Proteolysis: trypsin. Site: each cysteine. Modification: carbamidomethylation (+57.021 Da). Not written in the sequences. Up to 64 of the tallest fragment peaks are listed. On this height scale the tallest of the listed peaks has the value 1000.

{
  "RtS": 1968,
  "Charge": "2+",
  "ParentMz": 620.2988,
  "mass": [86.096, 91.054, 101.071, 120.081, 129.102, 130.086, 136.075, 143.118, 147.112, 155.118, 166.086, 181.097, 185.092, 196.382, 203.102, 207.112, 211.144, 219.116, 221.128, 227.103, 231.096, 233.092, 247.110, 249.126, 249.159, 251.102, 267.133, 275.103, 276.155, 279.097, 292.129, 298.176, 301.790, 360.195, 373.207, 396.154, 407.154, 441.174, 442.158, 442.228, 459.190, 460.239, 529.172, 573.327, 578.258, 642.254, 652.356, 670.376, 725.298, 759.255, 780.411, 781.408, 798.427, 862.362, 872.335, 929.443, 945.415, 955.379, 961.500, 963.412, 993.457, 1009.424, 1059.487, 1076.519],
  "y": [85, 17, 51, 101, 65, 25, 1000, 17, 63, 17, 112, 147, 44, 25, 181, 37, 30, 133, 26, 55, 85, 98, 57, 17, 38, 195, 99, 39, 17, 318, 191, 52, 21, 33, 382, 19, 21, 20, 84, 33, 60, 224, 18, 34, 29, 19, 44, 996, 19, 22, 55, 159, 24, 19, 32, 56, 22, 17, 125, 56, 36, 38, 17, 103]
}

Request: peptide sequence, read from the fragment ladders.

At charge 2+, a precursor m/z of 620.2988 gives a neutral mass of 1238.583 Da.

Series: y; read from: C-terminus; start: water plus a proton (19.018):
y1 147.112: +128.094 = K
y2 276.155: +129.043 = E
y3 373.207: +97.052 = P
y4 460.239: +87.032 = S
y5 573.327: +113.088 = L/I
y6 670.376: +97.049 = P
y7 798.427: +128.051 = Q
y8 961.500: +163.073 = Y
y9 1076.519: +115.019 = D
From the final y ion to the whole peptide (MH+): 163.07 = Y

Take a proton (1.007) as the start and read the b series from the N-terminus:
b2 279.097: +278.090 = a mass that would fit D + Y, or F + M, or M + M(+15.99)
b3 442.158: +163.061 = Y

The match is the peptide YDYQPLSPEK. Its calculated mass is 1238.582 Da. The masses do not tell L from I, so that choice is not read from the ladders.

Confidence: confident
Peak identities:
immonium L/I	86.096
immonium Q	101.071
y1-H2O	129.102
y1-NH3	130.086
immonium Y	136.075
y1	147.112
SP internal	185.092
PL internal	211.144
PE internal	227.103
a2	251.102
y2	276.155
b2	279.097
YQ internal	292.129
PLS internal	298.176
y3	373.207
DYQ internal	407.154
b3	442.158
y4-H2O	442.228
y4	460.239
y5	573.327
y6	670.376
y7-NH3	781.408
y7	798.427
y8	961.500
y9-NH3	1059.487
y9	1076.519